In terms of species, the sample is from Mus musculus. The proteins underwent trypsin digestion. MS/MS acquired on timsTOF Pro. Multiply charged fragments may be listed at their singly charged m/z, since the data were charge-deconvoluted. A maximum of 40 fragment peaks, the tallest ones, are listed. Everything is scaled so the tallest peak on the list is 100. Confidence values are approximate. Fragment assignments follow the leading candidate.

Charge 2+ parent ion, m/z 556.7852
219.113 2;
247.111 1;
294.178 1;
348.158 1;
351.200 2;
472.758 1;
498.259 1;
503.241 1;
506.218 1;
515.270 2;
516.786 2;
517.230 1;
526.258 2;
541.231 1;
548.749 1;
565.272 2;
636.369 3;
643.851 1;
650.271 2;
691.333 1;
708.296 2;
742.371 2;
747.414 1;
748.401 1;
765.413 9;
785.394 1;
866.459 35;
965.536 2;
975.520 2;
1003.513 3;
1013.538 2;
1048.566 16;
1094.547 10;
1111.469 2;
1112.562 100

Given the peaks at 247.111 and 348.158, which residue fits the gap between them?
Observed difference: 101.047. Matching residue: threonine (T). Residue mass: 101.048.

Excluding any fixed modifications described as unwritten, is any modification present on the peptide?
Yes. Mods: oxidation on M1 and hydroxyisobutyrylation on K5.

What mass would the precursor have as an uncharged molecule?
1111.556 Da, calculated as (m/z − 1.00728) × 2.

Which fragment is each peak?
294.178 (y2 +FK), 351.200 (y3 +G), 636.369 (y5 +K(+86.04)A), 765.413 (y6 +E), 866.459 (y7 +T), 965.536 (y8 +V), 247.111 (b2 +M(+15.99)V), 348.158 (b3 +T), 691.333 (b5 +EK(+86.04)), 219.113 (a2), 1112.562 (p)

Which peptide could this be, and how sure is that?
M(+15.99)VTEK(+86.04)AGFK
Match confidence: fairly confident, 90%

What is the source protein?
Adenylosuccinate lyase (Adsl, P54822), residues 225 to 233.

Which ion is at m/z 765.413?
Identity of m/z 765.413: y6 - the last 6 residues (EKAGFK), charge 1+.

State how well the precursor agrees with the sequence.
Calc. m/z 556.7864, error -2.2 ppm.